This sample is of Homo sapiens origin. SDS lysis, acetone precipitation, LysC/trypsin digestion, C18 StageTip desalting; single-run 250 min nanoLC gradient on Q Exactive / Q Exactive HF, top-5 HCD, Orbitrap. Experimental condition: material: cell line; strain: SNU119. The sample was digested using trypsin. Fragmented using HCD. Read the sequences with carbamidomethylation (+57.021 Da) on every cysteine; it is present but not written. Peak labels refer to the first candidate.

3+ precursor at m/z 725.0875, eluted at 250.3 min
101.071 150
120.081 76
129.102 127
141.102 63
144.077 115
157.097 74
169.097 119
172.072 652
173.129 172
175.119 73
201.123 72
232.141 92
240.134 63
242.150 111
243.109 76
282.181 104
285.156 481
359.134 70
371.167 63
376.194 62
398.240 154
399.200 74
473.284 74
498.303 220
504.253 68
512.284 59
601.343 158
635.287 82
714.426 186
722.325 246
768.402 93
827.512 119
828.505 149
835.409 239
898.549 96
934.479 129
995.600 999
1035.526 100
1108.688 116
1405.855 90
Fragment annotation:
y1 175.119
y2 232.141
y4 473.284
y5 601.343
y6 714.426
y7 827.512
y8 898.549
y9 995.600
y9++ 498.303
y10 1108.688
y13 1405.855
b1 172.072
b2 285.156
b3 398.240
b6 768.402
b8-H2O 934.479
a1 144.077
internal PA-CO 141.102
internal PA 169.097
internal SL-CO 173.129
internal SL 201.123
internal IQ 242.150
internal QN 243.109
internal LPA 282.181
internal QQN 371.167
imm(Q) 101.071
Plausible peptides:
- [Carbamyl]-QIIQQNPSLLPALLQQIGR (prob. 99%)
PTMs: carbamylation on the N-terminus | Molecular formula: C96H165N29O28 | Calculated monoisotopic mass: 2172.2379 Da | Error: +1.3 ppm | Intensity explained: 76% | Cleavages seen: 13 of 18 | Protein match: UV excision repair protein RAD23 homolog B (RAD23B, P54727)